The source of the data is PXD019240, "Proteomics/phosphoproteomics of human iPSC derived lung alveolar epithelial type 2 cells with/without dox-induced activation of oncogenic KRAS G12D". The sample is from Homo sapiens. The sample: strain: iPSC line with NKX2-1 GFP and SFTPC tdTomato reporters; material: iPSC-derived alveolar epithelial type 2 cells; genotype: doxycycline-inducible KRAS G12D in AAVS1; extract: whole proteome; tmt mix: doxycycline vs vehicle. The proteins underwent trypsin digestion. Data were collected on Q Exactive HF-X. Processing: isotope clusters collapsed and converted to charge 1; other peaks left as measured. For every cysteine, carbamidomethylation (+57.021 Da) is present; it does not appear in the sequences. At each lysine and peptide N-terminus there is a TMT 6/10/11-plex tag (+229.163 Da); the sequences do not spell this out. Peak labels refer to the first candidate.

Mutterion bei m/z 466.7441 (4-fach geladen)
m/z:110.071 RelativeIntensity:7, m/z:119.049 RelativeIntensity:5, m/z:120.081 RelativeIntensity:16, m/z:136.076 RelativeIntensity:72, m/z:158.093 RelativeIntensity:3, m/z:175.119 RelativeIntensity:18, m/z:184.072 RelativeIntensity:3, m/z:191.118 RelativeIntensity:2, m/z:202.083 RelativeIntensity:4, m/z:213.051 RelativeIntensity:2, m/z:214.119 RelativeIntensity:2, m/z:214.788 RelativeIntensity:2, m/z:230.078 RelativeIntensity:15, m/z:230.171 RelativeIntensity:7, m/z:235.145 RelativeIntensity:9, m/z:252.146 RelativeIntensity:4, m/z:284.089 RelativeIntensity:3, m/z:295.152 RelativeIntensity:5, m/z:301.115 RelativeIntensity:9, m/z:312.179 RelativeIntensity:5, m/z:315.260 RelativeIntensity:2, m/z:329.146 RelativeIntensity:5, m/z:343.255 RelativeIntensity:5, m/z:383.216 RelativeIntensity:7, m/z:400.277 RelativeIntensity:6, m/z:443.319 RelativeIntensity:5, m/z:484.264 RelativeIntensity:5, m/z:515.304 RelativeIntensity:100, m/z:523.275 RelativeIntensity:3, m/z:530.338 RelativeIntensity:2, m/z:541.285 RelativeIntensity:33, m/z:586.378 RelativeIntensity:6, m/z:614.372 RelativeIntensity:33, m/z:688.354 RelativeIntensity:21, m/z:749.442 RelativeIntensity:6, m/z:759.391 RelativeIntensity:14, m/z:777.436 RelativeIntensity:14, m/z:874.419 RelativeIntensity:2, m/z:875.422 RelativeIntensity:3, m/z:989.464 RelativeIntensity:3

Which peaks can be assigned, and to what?
y1 +R	175.119
y2 +H	312.179
y3 +A	383.216
y4 +T	484.264
y5 +G	541.285
y6 +F	688.354
y7 +A	759.391
y8 +D	874.419
b1 +L	343.255
b2 +G	400.277
b3 +D	515.304
b4 +V	614.372
b5 +Y	777.436
y1-NH3	158.093
y2-NH3	295.152
y5-H2O	523.275
a1	315.260
a4	586.378
a5	749.442
int. ND-CO	202.083
int. VN	214.119
int. ND	230.078
int. NDA	301.115
int. VND	329.146
imm H	110.071
imm F	120.081
imm Y	136.076
whole tag	230.171

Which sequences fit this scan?
LGDVYVNDAFGTAHR - very high

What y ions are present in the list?
y1, y2, y3, y4, y5, y6, y7 and y8.